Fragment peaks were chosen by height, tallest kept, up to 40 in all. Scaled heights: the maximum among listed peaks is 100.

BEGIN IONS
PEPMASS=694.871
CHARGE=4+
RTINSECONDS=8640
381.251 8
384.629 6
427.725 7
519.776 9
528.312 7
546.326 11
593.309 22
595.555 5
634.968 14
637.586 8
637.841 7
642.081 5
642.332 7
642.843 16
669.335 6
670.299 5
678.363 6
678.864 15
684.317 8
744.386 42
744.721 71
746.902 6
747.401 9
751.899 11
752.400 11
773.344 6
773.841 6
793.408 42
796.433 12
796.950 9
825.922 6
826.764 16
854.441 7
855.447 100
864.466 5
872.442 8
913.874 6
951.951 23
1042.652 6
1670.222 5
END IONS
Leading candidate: LVSVFPAREQFFAVFERPQGAPGAR [highly likely, 90%]
Formula: C129H194N36O33
Bonds covered: 8 of 24
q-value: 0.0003
Species: Mus musculus
Residues whose order the peaks leave open: L1-V2, S3-V4, P6-F11, E16-R25
Labelled peaks: y10++ at 519.776, y11++ at 593.309, y12++ at 642.843, y13++ at 678.363, y14++ at 751.899, y20+++ at 744.386, y21+++ at 793.408, y23+++ at 855.447, b5 at 546.326, b11++ at 637.841, b13++ at 746.902, b14++ at 796.433, b4-H2O at 381.251, b5-H2O at 528.312, y20+++ iso1 at 744.721, b13++ iso1 at 747.401, y14++ iso1 at 752.400

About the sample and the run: Sampled organism(s): Mus musculus. Experimental condition: run type: fraction series; strain: C57BL/6; material: hippocampus; extract: synaptosome fraction; treatment: DSSO cross-linking; fraction: SCX fraction 17. Cleavage enzyme: trypsin. These are CID spectra acquired on LTQ Orbitrap Elite.